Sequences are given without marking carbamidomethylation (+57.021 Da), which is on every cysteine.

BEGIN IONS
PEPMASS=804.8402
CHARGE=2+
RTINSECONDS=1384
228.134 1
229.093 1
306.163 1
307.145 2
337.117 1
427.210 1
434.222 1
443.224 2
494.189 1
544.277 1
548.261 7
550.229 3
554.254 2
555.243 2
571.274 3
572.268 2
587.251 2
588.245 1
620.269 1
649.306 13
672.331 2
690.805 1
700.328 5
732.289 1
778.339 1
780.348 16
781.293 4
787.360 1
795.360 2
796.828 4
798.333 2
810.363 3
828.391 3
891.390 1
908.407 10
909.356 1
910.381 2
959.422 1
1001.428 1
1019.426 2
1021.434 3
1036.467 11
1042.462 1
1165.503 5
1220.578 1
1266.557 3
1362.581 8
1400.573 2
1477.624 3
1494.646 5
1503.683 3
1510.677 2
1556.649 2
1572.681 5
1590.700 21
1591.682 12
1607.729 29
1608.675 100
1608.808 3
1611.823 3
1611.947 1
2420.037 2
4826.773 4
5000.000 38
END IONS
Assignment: HAAFCLQCANECK (fairly high, 90%)
Formula: C65H101N21O21S3
Precursor mass error: +1.0 ppm
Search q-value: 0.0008
Neutral mass: 1607.666 Da
Order taken from the database: H1-A2, A3-F4, C8-A9, N10-E11, C12-K13
Labelled peaks: y2 307.145, b4 427.210, y4 550.229, b5 587.251, a6 672.331, b6 700.328, y6 781.293, b7-H2O 810.363, b7 828.391, y7 909.356, y11 1400.573, prec 1608.675

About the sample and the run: Sample source (organism): Adineta vaga. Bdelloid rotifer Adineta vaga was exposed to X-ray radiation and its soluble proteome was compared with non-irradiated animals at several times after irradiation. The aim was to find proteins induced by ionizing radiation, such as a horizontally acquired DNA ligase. Sample details: material: whole animal soluble protein extract. The proteins were cleaved with trypsin. Spectra from timsTOF Pro.